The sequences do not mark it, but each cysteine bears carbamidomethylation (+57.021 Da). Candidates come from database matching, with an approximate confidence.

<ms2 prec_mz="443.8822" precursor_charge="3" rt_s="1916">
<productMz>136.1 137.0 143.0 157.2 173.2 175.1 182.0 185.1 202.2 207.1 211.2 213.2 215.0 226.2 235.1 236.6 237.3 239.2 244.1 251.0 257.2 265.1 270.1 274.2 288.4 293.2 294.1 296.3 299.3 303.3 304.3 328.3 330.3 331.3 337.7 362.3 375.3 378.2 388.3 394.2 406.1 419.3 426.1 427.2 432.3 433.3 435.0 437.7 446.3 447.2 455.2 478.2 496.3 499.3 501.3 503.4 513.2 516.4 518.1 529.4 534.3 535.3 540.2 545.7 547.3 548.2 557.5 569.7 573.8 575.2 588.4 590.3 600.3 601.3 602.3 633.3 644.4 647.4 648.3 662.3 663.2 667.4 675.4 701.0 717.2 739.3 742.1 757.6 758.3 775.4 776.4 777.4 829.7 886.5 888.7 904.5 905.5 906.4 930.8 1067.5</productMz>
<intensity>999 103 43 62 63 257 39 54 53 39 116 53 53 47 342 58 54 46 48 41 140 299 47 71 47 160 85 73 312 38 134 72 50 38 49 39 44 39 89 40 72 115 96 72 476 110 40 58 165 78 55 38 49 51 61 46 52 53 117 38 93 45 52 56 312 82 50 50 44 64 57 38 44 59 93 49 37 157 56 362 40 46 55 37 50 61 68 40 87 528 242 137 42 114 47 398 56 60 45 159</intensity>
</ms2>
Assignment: VYYELDDERK (prob. 99%)
PTMs: none | Calculated mass: 1328.6248 Da | Precursor mass error: -0.1 ppm | Share of listed intensity explained: 42% | Bond coverage: 6 of 9
Assignments: Imm-Y at 136.1 | a2 at 235.1 | y6(2+) at 388.3 | b3 at 426.1 | y3 at 432.3 | y3 iso1 at 433.3 | y8(2+) at 534.3 | y4 at 547.3 | y4 iso1 at 548.2 | y5 at 662.3 | y5 iso1 at 663.2 | y6 at 775.4 | y6 iso1 at 776.4 | y7 at 904.5 | y7 iso1 at 905.5 | y8 at 1067.5

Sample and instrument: Organism of origin: Arabidopsis thaliana. Experimental condition: treatment: CLE45 peptide; material: roots; dose: 20 nM; time: 3 h treatment; extract: anti-GFP immunoprecipitate, gel lane 15-250 kDa. For digestion, trypsin was used. Mass spectrometer: Orbitrap Fusion. Fragment m/z values are accurate only to about 0.5.